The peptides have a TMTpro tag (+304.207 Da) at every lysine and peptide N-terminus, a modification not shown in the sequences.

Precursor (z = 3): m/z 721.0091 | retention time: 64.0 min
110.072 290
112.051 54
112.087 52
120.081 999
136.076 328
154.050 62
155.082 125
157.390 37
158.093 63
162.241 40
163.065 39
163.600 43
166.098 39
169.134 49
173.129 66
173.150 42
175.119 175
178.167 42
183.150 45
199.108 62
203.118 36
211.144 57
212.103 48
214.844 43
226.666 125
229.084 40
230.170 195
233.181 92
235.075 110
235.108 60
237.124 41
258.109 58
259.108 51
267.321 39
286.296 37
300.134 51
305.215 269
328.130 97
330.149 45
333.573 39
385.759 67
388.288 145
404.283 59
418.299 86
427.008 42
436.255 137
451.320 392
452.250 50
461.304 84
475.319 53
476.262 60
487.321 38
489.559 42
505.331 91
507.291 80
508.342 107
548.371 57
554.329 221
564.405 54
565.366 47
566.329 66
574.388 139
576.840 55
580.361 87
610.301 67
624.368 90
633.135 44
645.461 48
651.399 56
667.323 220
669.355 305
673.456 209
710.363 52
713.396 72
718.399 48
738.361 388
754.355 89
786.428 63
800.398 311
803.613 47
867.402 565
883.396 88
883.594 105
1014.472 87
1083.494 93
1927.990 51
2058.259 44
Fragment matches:
m/z 451.320: y1
m/z 554.329: y2
m/z 669.355: y3
m/z 800.398: y4
m/z 436.255: b1
m/z 507.291: b2
m/z 610.301: b3
m/z 667.323: b4
m/z 738.361: b5
m/z 867.402: b6
m/z 1014.472: b7
m/z 1083.494: b8-H2O
m/z 710.363: a5
m/z 235.075: int(SM(ox))
m/z 235.108: int(FS)
m/z 258.109: int(GAE)
m/z 120.081: Imm-F
m/z 305.215: tag ion
First choice: MACGAEFSM(ox)IMDCK - confident
Calculated mass: 2160.0043 Da
Precursor mass error: +0.5 ppm
Matched intensity: 46%
Protein match: Protein RCC2 (RCC2, Q9P258)
Organism: Homo sapiens
Stretches of unproven order: S8-I10

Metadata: Species: Homo sapiens. Conditions of this sample: strain: LNCaP; material: nuclear lysate. The proteins had been digested by trypsin. Instrument: Orbitrap Exploris 480; fragmentation: HCD.